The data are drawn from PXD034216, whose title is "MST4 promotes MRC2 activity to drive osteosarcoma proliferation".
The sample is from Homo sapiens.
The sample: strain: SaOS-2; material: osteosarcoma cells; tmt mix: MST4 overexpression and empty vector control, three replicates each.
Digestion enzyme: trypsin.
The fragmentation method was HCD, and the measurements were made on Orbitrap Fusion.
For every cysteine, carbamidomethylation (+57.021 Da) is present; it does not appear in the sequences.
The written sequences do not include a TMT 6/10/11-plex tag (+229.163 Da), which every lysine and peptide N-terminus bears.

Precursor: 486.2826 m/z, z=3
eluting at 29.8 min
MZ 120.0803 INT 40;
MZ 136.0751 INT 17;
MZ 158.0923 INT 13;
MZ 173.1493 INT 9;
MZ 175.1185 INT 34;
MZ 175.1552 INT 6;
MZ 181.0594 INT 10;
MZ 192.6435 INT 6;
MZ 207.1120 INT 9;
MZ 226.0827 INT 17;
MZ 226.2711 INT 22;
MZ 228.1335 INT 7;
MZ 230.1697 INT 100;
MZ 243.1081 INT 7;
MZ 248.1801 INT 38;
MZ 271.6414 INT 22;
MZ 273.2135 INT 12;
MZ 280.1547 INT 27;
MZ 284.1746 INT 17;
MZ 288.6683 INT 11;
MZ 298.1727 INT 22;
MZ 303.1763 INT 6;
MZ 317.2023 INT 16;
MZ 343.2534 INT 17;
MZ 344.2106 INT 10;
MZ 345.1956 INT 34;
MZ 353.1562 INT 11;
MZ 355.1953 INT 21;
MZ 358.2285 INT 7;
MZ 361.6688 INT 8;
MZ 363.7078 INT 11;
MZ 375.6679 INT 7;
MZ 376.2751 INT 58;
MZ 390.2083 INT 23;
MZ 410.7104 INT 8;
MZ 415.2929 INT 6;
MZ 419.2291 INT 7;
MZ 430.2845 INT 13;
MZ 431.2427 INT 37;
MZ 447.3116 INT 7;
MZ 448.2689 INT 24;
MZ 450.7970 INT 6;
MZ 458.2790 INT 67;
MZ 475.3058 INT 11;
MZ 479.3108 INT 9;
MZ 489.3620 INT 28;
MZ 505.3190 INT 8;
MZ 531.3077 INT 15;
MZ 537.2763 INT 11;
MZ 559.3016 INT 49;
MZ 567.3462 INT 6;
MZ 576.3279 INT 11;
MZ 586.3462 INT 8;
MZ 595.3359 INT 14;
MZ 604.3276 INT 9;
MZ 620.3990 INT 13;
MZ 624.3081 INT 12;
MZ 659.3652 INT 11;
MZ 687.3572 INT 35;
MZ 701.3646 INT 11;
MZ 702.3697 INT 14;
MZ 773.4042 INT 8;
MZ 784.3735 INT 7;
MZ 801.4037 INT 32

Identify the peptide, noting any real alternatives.
* DLHNQMIK, probability 99%

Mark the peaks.
y1 376.2751, y2 489.3620, y3 620.3990, b1 345.1956, b2 458.2790, b3 595.3359, b3++ 298.1727, b4++ 355.1953, b5++ 419.2291, b5-NH3++ 410.7104, a1 317.2023, a2 430.2845, a3 567.3462, tag ion 230.1697

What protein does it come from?
Unconventional myosin-IXb (MYO9B, Q13459), residues 741 to 748.